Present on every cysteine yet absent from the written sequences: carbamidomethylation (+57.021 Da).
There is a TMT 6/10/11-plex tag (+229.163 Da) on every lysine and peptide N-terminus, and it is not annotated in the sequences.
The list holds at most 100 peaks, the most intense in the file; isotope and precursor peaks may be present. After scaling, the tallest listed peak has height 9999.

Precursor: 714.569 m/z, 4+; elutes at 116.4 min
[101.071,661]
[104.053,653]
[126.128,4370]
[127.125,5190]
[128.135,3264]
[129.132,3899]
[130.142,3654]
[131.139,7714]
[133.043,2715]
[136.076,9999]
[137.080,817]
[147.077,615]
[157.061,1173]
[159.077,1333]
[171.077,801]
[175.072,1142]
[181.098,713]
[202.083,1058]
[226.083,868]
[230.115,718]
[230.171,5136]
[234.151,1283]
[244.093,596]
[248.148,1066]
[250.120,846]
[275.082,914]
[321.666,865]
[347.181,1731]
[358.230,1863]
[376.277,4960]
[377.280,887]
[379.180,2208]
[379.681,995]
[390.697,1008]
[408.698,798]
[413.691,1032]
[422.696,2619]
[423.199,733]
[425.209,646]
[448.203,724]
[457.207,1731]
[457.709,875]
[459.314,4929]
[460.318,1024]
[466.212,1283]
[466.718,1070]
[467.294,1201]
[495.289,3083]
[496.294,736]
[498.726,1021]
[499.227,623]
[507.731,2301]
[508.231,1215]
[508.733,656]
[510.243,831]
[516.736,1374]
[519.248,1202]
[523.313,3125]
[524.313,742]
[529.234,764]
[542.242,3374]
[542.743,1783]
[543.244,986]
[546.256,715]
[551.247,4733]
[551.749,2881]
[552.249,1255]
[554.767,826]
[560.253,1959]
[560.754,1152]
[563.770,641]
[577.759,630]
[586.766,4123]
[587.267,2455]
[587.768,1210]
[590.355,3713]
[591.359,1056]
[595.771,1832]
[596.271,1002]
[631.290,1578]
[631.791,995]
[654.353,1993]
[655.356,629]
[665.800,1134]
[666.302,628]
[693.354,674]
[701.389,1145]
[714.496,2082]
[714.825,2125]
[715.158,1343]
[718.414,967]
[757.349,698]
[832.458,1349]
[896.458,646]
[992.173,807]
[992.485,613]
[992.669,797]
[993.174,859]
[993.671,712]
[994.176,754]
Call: QHM(ox)DSSTSAASSSNYCNQMM(ox)K
Certainty: 98%
Alternatives: n/a
Mods: oxidation on M3 and oxidation on M20 | Explained intensity: 80% | Bond coverage: 14 of 20 | Taxon: Bos taurus | Measured neutral mass: 2854.247 Da | Order not shown by the fragments: S11-C16, N17-Q18
Labelled peaks: 101.071: immonium Q; 104.053: immonium M; 126.128: reporter; 127.125: reporter; 128.135: reporter; 129.132: reporter; 130.142: reporter; 131.139: reporter; 133.043: immonium C(cam); 136.076: immonium Y; 137.080: immonium Y iso1; 147.077: internal SS-CO; 157.061: internal SS-H2O; 159.077: internal SA; 175.072: internal SS; 202.083: internal SN; 230.115: internal SAA; 230.171: cleaved tag; 248.148: b2++; 275.082: internal CN; 321.666: b3++; 358.230: b1; 376.277: y1; 377.280: y1 iso1; 379.180: b4++; 379.681: b4++ iso1; 413.691: b5-H2O++; 422.696: b5++; 423.199: b5++ iso1; 457.207: b6-H2O++; 457.709: b6-H2O++ iso1; 459.314: y2-CH4SO; 460.318: y2-CH4SO iso1; 466.212: b6++; 466.718: b6++ iso1; 467.294: a2; 495.289: b2; 496.294: b2 iso1; 507.731: b7-H2O++; 508.231: b7-H2O++ iso1; 508.733: b7-H2O++ iso2; 516.736: b7++; 523.313: y2; 524.313: y2 iso1; 551.247: b8-H2O++; 551.749: b8-H2O++ iso1; 552.249: b8-H2O++ iso2; 560.253: b8++; 560.754: b8++ iso1; 586.766: b9-H2O++; 587.267: b9-H2O++ iso1; 587.768: b9-H2O++ iso2; 590.355: y3-CH4SO; 591.359: y3-CH4SO iso1; 595.771: b9++; 596.271: b9++ iso1; 631.290: b10++; 631.791: b10++ iso1; 654.353: y3; 655.356: y3 iso1; 665.800: b11-H2O++; 666.302: b11-H2O++ iso1; 693.354: b4-CH4SO; 718.414: y4-CH4SO; 757.349: b4; 832.458: y5-CH4SO; 896.458: y5; 992.485: y6-CH4SO

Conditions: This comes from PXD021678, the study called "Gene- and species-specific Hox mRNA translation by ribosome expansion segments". Taxon: Mus musculus. Sample details: strain: C3H/10T1/2; material: cell lysate; extract: 4xS1m aptamer RNA pulldown, RNase A eluate. Enzyme: trypsin. The mass spectrometer used was LTQ Orbitrap Elite, with HCD as the fragmentation method.